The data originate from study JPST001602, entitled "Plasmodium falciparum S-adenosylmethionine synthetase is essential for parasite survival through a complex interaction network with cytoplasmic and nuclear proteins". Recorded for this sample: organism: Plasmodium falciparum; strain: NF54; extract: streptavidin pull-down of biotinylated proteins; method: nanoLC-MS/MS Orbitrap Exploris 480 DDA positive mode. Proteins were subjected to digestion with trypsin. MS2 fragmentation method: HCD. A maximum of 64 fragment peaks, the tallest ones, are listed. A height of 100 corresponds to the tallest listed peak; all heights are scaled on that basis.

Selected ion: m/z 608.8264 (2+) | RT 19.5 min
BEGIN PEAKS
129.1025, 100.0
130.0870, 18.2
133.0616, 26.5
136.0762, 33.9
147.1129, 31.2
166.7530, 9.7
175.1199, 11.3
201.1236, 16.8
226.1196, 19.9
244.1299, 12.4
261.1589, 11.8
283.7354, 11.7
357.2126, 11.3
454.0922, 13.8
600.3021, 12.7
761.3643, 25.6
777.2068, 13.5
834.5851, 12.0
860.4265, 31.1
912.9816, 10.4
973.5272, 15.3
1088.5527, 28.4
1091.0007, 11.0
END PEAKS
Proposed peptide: KDIVEIENEK
Confidence: 0.99
Other candidates: n/a
Mods: none
Formula: C52H89N13O20
Intensity explained: 63%
Assignments:
BEGIN PEAKS
129.1025, 100.0 y(1)-H2O
130.0870, 18.2 y(1)-NH3
133.0616, 26.5 n/a
136.0762, 33.9 n/a
147.1129, 31.2 y(1)
166.7530, 9.7 n/a
175.1199, 11.3 n/a
201.1236, 16.8 n/a
226.1196, 19.9 b(2)-H2O
244.1299, 12.4 b(2)
261.1589, 11.8 n/a
283.7354, 11.7 n/a
357.2126, 11.3 b(3)
454.0922, 13.8 n/a
600.3021, 12.7 precursor-NH3(2+)
761.3643, 25.6 y(6)
777.2068, 13.5 n/a
834.5851, 12.0 n/a
860.4265, 31.1 y(7)
912.9816, 10.4 n/a
973.5272, 15.3 y(8)
1088.5527, 28.4 y(9)
1091.0007, 11.0 n/a
END PEAKS